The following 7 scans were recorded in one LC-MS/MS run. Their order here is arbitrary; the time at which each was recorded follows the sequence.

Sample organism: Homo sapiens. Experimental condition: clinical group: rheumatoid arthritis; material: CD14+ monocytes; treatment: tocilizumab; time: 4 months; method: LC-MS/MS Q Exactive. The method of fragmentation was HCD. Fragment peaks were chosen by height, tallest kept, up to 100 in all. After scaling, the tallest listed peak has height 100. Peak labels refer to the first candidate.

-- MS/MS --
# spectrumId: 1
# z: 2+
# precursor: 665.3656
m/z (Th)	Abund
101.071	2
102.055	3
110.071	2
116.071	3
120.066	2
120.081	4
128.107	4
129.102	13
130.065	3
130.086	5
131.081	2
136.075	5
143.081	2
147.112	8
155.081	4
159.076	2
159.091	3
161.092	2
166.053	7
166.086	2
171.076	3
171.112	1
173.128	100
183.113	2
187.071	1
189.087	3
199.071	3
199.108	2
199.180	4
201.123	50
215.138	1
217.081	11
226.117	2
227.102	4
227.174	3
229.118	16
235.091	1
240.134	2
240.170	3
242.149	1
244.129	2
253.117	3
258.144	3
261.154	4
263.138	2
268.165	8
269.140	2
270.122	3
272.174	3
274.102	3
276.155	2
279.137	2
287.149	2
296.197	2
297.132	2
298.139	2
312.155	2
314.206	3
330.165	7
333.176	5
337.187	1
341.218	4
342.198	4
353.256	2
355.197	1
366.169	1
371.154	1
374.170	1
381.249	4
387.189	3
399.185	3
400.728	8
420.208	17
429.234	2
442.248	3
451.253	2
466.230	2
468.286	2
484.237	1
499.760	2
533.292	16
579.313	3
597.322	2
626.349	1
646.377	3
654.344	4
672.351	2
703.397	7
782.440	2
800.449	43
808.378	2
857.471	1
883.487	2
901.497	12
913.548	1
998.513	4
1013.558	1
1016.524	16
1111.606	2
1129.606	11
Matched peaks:
147.112	y1
276.155	y2
333.176	y3
420.208	y4
533.292	y5
646.377	y6
703.397	y7
800.449	y8
400.728	y8 2+
901.497	y9
451.253	y9 2+
1016.524	y10
1129.606	y11
201.123	b2
314.206	b3
429.234	b4
129.102	y1-H2O
130.086	y1-NH3
258.144	y2-H2O
782.440	y8-H2O
883.487	y9-H2O
442.248	y9-H2O 2+
998.513	y10-H2O
499.760	y10-H2O 2+
1111.606	y11-H2O
183.113	b2-H2O
296.197	b3-H2O
173.128	a2
155.081	internal PG
159.076	internal GE-CO
171.112	internal GI
187.071	internal GE
189.087	internal DT-CO
199.071	internal DT-H2O
199.108	internal TP
199.180	internal II-CO
217.081	internal DT
227.174	internal II
229.118	internal ID
268.165	internal PGI
274.102	internal SGE
312.155	internal IDT-H2O
330.165	internal IDT
371.154	internal DTPG
381.249	internal PGIL
387.189	internal LSGE
102.055	Imm-E
Top hit: SIIDTPGILSGEK
Certainty: firm
Retention time: 59.2 min

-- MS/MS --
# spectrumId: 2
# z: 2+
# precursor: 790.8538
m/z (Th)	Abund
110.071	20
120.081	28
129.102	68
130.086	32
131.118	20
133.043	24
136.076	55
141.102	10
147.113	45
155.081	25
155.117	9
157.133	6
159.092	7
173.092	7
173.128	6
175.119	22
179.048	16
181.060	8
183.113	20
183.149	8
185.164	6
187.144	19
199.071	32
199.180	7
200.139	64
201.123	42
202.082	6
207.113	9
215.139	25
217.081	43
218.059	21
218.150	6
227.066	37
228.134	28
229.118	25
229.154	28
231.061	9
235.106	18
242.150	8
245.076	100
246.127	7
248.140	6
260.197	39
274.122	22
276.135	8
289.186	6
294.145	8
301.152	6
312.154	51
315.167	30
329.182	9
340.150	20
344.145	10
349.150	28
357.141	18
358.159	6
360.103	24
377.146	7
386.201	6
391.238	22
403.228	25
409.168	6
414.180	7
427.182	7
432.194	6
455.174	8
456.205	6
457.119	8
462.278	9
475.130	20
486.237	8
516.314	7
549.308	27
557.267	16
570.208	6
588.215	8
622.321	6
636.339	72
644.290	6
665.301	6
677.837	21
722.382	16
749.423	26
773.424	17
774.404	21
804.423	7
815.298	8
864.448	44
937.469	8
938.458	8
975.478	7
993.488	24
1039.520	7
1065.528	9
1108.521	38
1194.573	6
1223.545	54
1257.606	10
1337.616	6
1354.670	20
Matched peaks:
147.113	y1
260.197	y2
391.238	y3
462.278	y4
549.308	y5
636.339	y6
749.423	y7
864.448	y8
993.488	y9
1108.521	y10
1223.545	y11
245.076	b2
358.159	b3
588.215	b5
129.102	y1-H2O
130.086	y1-NH3
975.478	y9-H2O
227.066	b2-H2O
340.150	b3-H2O
455.174	b4-H2O
570.208	b5-H2O
217.081	a2
344.145	internal DID
360.103	internal DDE
377.146	internal SSAM
475.130	internal DDED
Top hit: EDIDDEDISSAMLK
Certainty: firm
Retention time: 58.9 min

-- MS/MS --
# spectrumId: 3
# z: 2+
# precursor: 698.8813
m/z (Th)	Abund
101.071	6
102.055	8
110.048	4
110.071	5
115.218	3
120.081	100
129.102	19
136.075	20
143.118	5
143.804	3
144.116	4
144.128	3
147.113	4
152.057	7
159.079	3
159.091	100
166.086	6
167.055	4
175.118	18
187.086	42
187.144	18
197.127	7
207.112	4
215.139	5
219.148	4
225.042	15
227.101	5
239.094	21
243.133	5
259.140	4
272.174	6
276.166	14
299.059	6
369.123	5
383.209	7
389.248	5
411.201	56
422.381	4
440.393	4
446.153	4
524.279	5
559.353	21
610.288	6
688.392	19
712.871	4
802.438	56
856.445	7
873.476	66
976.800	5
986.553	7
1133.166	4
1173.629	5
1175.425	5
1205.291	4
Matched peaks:
175.118	y1
276.166	y2
389.248	y3
559.353	y5
688.392	y6
802.438	y7
873.476	y8
986.553	y9
411.201	b3
524.279	b4
259.140	y2-NH3
856.445	y8-NH3
207.112	b2-H2O
197.127	a2
383.209	a3
187.144	internal IT-CO
215.139	internal IT
101.071	Imm-Q
102.055	Imm-E
159.091	Imm-W
Top hit: [-17.0265]-QLWLANEGLITR
Certainty: firm
Retention time: 101.2 min

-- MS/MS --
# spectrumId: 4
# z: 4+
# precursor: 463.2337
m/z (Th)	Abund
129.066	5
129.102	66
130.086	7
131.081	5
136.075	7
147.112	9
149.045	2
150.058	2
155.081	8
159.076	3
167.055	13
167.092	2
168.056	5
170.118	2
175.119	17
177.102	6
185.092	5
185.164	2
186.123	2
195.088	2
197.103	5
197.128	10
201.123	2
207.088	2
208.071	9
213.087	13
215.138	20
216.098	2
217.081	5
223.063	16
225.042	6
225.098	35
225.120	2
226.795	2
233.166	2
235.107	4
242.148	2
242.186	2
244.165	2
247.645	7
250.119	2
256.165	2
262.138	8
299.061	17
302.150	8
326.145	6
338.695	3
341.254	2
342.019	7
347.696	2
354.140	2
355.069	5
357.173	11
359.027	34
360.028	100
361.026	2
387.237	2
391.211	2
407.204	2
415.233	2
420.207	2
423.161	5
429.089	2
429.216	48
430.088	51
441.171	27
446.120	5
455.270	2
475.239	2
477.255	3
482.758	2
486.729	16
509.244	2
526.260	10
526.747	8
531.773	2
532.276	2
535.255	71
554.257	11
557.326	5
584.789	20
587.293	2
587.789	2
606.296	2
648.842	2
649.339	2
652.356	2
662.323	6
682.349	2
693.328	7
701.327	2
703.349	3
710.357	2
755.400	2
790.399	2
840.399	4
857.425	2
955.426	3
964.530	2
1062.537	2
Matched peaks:
175.119	y1
247.645	y3 2+
710.357	y5
857.425	y6
429.216	y6 2+
486.729	y7 2+
535.255	y8 2+
357.173	y8 3+
584.789	y9 2+
648.842	y10 2+
225.098	b2
326.145	b3
441.171	b4
554.257	b5
682.349	b6
391.211	b7 2+
477.255	y3-NH3
606.296	y4-NH3
693.328	y5-NH3
840.399	y6-NH3
420.207	y6-H2O 2+
955.426	y7-NH3
526.747	y8-NH3 2+
207.088	b2-H2O
423.161	b4-H2O
197.103	a2
526.260	a5
341.254	internal IKV
354.140	internal HTD
136.075	Imm-Y
649.339	y10 2+ iso1
Top hit: SHTDIKVPDFSEYRR
Certainty: firm
Retention time: 33.3 min

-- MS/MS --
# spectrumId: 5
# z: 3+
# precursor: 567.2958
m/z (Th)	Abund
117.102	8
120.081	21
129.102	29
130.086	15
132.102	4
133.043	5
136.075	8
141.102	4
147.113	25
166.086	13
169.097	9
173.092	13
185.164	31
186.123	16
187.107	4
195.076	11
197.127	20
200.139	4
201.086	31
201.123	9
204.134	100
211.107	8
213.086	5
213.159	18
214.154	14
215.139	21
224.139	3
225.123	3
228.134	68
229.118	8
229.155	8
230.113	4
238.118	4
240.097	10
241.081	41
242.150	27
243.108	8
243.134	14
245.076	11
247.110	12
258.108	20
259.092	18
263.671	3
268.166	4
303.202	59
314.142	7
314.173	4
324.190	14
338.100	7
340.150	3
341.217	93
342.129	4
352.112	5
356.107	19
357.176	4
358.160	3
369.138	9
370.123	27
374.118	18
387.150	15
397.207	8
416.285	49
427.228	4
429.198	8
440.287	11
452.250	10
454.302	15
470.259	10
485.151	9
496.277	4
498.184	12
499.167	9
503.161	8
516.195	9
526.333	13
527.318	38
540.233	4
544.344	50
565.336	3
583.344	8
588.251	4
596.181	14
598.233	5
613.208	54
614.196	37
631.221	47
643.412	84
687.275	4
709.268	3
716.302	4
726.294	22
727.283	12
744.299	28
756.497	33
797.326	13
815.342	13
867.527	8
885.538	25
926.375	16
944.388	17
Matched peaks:
147.113	y1
204.134	y2
303.202	y3
416.285	y4
544.344	y5
643.412	y6
756.497	y7
885.538	y8
258.108	b2
387.150	b3
516.195	b4
631.221	b5
744.299	b6
815.342	b7
944.388	b8
129.102	y1-H2O
130.086	y1-NH3
186.123	y2-H2O
187.107	y2-NH3
527.318	y5-NH3
867.527	y8-H2O
526.333	y10-H2O 2+
240.097	b2-H2O
241.081	b2-NH3
369.138	b3-H2O
370.123	b3-NH3
498.184	b4-H2O
499.167	b4-NH3
613.208	b5-H2O
614.196	b5-NH3
726.294	b6-H2O
727.283	b6-NH3
797.326	b7-H2O
926.375	b8-H2O
230.113	a2
173.092	internal AE-CO
185.164	internal IV-CO
200.139	internal VQ-CO
201.086	internal AE
201.123	internal DL-CO
213.159	internal IV
214.154	internal QL-CO
215.139	internal EI-CO
225.123	internal EI-H2O
228.134	internal VQ
229.118	internal DL
242.150	internal QL
243.134	internal EI
245.076	internal ED
259.092	internal EE
314.173	internal LAE
340.150	internal EDL-H2O
341.217	internal IVQ
356.107	internal EED-H2O
358.160	internal EDL
374.118	internal EED
429.198	internal EDLA
440.287	internal VQLV
454.302	internal IVQL
470.259	internal EIVQ
503.161	internal EEED
Top hit: QEEEDLAEIVQLVGK
Certainty: firm
Retention time: 87.6 min

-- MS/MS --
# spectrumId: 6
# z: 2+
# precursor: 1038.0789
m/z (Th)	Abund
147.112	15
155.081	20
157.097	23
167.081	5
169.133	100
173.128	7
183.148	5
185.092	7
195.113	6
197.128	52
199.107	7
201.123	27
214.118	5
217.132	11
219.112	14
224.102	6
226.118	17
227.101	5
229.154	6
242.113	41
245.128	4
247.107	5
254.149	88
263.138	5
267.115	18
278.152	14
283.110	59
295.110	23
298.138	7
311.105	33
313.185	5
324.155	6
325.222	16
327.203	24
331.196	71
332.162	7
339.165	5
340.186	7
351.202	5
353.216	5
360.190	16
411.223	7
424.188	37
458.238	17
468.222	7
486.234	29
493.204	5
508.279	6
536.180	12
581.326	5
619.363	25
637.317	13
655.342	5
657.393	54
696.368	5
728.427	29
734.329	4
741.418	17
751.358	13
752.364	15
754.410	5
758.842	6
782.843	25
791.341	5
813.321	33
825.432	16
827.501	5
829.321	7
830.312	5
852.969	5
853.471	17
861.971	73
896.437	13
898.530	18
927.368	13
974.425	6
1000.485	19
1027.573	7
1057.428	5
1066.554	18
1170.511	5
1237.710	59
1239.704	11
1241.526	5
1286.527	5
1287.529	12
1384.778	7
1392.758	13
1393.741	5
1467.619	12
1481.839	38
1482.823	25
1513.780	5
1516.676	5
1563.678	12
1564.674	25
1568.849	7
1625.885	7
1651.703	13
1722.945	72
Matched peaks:
147.112	y1
331.196	y3
657.393	y6
728.427	y7
827.501	y8
898.530	y9
1027.573	y10
1237.710	y12
619.363	y12 2+
1384.778	y13
1481.839	y14
741.418	y14 2+
1568.849	y15
1625.885	y16
1722.945	y17
861.971	y17 2+
157.097	b2
254.149	b3
353.216	b4
313.185	y3-H2O
852.969	y17-H2O 2+
325.222	a4
224.102	internal PGS-H2O
242.113	internal PGS
327.203	internal PTK
332.162	internal SPF
339.165	internal PGSP
340.186	internal PLE
351.202	internal PVPG
411.223	internal PLEA
486.234	internal PGSPF
581.326	internal PLEAVA
655.342	internal PFPLEA
Top hit: GVPVPGSPFPLEAVAPTKPSK
Certainty: firm
Retention time: 61.8 min

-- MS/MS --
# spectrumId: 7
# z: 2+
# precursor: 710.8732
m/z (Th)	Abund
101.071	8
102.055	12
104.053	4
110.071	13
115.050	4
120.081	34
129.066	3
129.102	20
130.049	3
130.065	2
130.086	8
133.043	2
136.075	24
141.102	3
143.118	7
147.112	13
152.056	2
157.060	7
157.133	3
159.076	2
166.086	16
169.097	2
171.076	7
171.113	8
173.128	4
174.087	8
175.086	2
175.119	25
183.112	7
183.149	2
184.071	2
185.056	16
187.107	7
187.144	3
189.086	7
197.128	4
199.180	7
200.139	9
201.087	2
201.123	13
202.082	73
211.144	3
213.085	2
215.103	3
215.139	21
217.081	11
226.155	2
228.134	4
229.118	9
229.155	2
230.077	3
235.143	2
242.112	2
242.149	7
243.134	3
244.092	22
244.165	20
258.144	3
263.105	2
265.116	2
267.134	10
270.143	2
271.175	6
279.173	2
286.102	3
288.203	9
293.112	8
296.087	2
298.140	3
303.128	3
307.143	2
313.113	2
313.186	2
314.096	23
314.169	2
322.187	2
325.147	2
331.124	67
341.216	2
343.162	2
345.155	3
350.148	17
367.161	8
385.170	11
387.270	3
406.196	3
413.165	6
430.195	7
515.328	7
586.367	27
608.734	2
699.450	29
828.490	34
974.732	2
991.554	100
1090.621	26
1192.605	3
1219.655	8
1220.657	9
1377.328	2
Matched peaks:
175.119	y1
288.203	y2
387.270	y3
515.328	y4
586.367	y5
699.450	y6
828.490	y7
991.554	y8
1090.621	y9
1219.655	y10
202.082	b2
331.124	b3
430.195	b4
271.175	y2-NH3
184.071	b2-H2O
185.056	b2-NH3
313.113	b3-H2O
314.096	b3-NH3
413.165	b4-NH3
174.087	a2
303.128	a3
200.139	internal QV-CO
201.123	internal EV-CO
215.139	internal EL-CO
228.134	internal QV
229.118	internal EV
243.134	internal EL
244.092	internal NE
265.116	internal YE-CO
293.112	internal YE
313.186	internal LAQ
314.169	internal ELA
325.147	internal NEV-H2O
341.216	internal QVL
343.162	internal NEV
406.196	internal YEL
101.071	Imm-Q
102.055	Imm-E
136.075	Imm-Y
1220.657	y10 iso1
Top hit: SNEVYELAQVLR
Certainty: firm
Retention time: 72.3 min